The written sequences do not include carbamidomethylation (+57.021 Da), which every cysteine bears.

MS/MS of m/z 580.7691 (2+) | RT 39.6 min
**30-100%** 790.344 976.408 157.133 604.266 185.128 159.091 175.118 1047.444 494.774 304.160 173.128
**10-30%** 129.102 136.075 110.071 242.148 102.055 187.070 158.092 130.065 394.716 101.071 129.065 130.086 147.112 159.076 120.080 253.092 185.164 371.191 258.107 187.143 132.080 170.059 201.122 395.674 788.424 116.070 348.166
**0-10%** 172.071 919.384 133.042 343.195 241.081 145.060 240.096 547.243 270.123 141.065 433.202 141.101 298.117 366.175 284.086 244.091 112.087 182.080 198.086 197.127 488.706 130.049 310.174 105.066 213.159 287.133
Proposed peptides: {"IAGEWGNEER": 0.99}
Calculated mass: 1159.5258 Da
Precursor mass error: -1.9 ppm
Share of listed intensity explained: 65%
Bonds covered: 9 of 9
Cleavage: one end was not made by the enzyme
Explained peaks: AG-CO internal 101.071; imm(E) 102.055; imm(R-NH3) 112.087; AG internal 129.065; a2 157.133; y1-NH3 158.092; GE-CO internal 159.076; imm(W) 159.091; GN internal 172.071; y1 175.118; b2 185.128; GE internal 187.070; AGE-H2O internal 240.096; b3 242.148; NE internal 244.091; AGE internal 258.107; y2-NH3 287.133; y2 304.160; a4 343.195; b4 371.191; y6^2 395.674; y3 433.202; y8^2 488.706; y4 547.243; y5 604.266; y6 790.344; y7 919.384; y8 976.408; y9 1047.444

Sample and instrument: The sample was sourced from Brugia malayi. Conditions of this sample: material: microfilariae; time: microfilariae; treatment: PNGase F deglycosylation in 18O water; extract: total tryptic peptides (no enrichment). Proteolysis was carried out with trypsin. Mass spectrometer: Q Exactive. Fragmentation method: HCD.